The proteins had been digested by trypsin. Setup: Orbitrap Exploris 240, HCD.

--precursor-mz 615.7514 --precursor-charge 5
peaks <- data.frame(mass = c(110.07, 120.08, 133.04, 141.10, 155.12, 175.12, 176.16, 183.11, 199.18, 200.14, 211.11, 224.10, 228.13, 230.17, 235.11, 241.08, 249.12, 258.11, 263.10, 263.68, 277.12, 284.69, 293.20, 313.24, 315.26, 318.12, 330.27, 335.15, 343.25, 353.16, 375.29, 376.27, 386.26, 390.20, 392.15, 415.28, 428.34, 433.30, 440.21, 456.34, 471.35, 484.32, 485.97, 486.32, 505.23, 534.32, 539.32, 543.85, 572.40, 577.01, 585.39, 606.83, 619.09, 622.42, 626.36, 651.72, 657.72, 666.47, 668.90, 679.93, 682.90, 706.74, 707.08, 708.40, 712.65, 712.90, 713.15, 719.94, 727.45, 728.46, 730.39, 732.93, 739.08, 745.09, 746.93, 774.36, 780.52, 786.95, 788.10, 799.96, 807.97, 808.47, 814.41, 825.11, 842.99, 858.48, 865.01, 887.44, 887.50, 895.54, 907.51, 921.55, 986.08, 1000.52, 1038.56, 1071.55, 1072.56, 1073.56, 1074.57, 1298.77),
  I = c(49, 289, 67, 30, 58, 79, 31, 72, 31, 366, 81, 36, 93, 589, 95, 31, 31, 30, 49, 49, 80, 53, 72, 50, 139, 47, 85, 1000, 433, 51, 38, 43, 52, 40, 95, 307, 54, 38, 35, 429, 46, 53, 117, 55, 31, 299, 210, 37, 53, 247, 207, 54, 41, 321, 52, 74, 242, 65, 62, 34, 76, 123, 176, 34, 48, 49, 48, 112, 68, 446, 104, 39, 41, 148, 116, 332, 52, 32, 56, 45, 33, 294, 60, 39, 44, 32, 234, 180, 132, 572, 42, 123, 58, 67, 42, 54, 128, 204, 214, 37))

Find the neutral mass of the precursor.
Taking the proton mass 1.00728 off the m/z and then multiplying by 5 gives 3073.721 Da.

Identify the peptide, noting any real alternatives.
* NLK[TMT6plex]QEDFELLC[Carbamidomethyl]PDGTRK[TMT6plex]PVK[TMT6plex] [0.99]

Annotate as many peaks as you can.
120.08 imm. F; 133.04 imm. C(cam); 200.14 a2; 211.11 b2-17; 228.13 b2; 230.17 tag ion; 284.69 b3-17(2+); 293.20 b3(2+); 376.27 y1; 390.20 internal FEL; 392.15 internal EDF; 415.28 y7(3+); 485.97 y9(3+); 505.23 internal DFEL; 539.32 y10(3+); 572.40 y3; 577.01 y11(3+); 585.39 b3; 622.42 y7(2+); 657.72 y13(3+); 679.93 y8(2+); 706.74 y14(3+); 707.08 y14(3+) M+1; 719.94 y9-17(2+); 728.46 y9(2+); 730.39 internal K[TMT6plex]QED; 745.09 y15(3+); 788.10 y16(3+); 799.96 y10-17(2+); 808.47 y10(2+); 865.01 y11(2+); 921.55 y12(2+); 986.08 y13(2+)

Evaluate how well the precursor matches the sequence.
The m/z should be 615.7513 in theory, so the error is +0.1 ppm.